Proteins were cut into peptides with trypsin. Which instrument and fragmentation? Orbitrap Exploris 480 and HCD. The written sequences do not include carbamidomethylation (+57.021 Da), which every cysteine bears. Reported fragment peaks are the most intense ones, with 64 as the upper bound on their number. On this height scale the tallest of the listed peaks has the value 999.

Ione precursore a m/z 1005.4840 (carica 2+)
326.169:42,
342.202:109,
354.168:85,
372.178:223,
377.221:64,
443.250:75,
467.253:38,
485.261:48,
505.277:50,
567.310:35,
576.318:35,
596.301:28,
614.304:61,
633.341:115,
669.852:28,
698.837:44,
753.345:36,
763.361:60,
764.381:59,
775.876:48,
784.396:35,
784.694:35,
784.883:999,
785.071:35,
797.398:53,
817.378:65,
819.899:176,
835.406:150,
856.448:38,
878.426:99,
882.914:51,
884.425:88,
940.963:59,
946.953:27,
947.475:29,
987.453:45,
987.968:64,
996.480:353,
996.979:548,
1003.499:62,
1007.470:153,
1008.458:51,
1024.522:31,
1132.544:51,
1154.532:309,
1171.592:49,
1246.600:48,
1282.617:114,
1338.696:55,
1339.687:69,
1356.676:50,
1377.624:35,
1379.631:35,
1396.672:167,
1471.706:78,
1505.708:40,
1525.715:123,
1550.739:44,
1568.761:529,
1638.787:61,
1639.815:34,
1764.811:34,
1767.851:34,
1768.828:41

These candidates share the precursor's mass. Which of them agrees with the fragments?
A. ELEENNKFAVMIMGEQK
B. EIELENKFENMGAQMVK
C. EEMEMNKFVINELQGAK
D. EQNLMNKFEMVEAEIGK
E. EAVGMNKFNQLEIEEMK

Option B. b and y ions that find a matching peak: 6 for A, 31 for B, 1 for C, 4 for D and 1 for E.

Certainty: secure, 99%
Explained peaks: 996.979 p-NH3++; 996.480 p-H2O++; 1154.532 y10; 372.178 b3; 819.899 y14++; 1396.672 y12; 1007.470 y9; 1525.715 y13; 633.341 y6; 1282.617 y11; 878.426 y8; 884.425 y15++; 354.168 b3-H2O; 817.378 b14++; 377.221 y3; 1003.499 b8; 1638.787 y14; 614.304 b5; 763.361 y13++; 940.963 y16++; 764.381 y7; 882.914 b15++; 1132.544 b9; 505.277 y4; 485.261 b4; 1246.600 b10; 698.837 y12++; 1505.708 b13; 856.448 b7; 467.253 b4-H2O; 753.345 b13++; 576.318 y5; 1379.631 y12-NH3; 1377.624 b11; 1764.811 b15; 1767.851 y15; 596.301 b5-H2O
Likely interfering peptide: VELTPNGQFNITEYGTVK/2 at m/z 1005.51, with 342.202 b3; 443.250 b4; 567.310 y5; 1356.676 y12